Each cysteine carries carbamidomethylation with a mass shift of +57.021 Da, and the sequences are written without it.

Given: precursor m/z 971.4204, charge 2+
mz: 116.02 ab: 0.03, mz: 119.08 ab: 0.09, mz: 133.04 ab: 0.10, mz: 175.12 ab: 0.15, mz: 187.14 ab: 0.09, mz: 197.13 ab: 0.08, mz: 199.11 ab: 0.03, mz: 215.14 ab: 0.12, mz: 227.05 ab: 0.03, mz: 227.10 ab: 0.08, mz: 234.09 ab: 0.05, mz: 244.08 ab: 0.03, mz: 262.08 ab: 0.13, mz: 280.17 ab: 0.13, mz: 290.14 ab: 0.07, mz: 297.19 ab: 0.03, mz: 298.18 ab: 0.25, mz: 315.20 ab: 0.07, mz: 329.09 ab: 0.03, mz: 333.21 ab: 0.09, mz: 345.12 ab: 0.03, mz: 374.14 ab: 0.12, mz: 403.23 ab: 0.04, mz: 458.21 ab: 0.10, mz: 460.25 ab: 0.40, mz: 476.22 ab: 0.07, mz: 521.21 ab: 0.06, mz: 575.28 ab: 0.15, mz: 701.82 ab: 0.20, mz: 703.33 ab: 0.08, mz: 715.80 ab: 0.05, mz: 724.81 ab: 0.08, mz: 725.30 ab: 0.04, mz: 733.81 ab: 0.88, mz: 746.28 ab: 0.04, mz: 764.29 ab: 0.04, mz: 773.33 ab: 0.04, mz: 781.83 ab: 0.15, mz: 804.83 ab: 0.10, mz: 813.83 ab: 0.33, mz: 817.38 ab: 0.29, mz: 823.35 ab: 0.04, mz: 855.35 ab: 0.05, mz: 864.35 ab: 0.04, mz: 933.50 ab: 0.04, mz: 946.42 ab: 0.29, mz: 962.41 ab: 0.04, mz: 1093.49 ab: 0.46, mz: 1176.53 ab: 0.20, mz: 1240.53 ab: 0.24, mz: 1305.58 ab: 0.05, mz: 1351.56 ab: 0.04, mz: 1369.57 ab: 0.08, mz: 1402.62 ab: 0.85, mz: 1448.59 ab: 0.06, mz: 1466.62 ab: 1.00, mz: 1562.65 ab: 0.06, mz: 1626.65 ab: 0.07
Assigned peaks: y1 at 175.12 | y2 at 290.14 | y3 at 403.23 | y4 at 460.25 | y5 at 575.28 | y6 at 703.33 | y7 at 817.38 | y8 at 946.42 | y9 at 1093.49 | y10 at 1240.53 | y11 at 1369.57 | y12 at 1466.62 | y12^2 at 733.81 | y13 at 1626.65 | y13^2 at 813.83 | y14^2 at 864.35 | b2 at 215.14 | b4 at 476.22 | y10-CH4SO at 1176.53 | y11-H2O at 1351.56 | y12-CH4SO at 1402.62 | y12-H2O at 1448.59 | y12-CH4SO^2 at 701.82 | y12-H2O^2 at 724.81 | y12-NH3^2 at 725.30 | y13-CH4SO at 1562.65 | y13-CH4SO^2 at 781.83 | y13-H2O^2 at 804.83 | y14-H2O^2 at 855.35 | b2-H2O at 197.13 | b3-H2O at 298.18 | b4-H2O at 458.21 | a2 at 187.14 | parent-H2O^2 at 962.41 | int PE-CO at 199.11 | int PE at 227.10 | int TC-CO at 234.09 | int TC-H2O at 244.08 | int TC at 262.08 | int PEM(ox) at 374.14 | int PEM(ox)F at 521.21 | int PEM(ox)FEN at 764.29 | imm C(cam) at 133.04
Possible sequences:
1) ITTCPEM(ox)FENQDGLDR: very strong, 99%
Precursor mass error: +0.9 ppm
Share of listed intensity explained: 91%
Cleavages seen: 14 of 15
Protein: Fructokinase-like 1 (KIW84_076637, A0A9D5A3R4)
Location: 408-423
Order not shown by the fragments: I1-T2

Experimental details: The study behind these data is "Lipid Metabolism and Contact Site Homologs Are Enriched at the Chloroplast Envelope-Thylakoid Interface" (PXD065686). Derived from Lathyrus oleraceus. Sample conditions: material: chloroplast membrane fraction; extract: sucrose gradient membrane fraction, in-gel tryptic digest. Proteins were subjected to digestion with trypsin. Note that the instrument was Orbitrap Eclipse.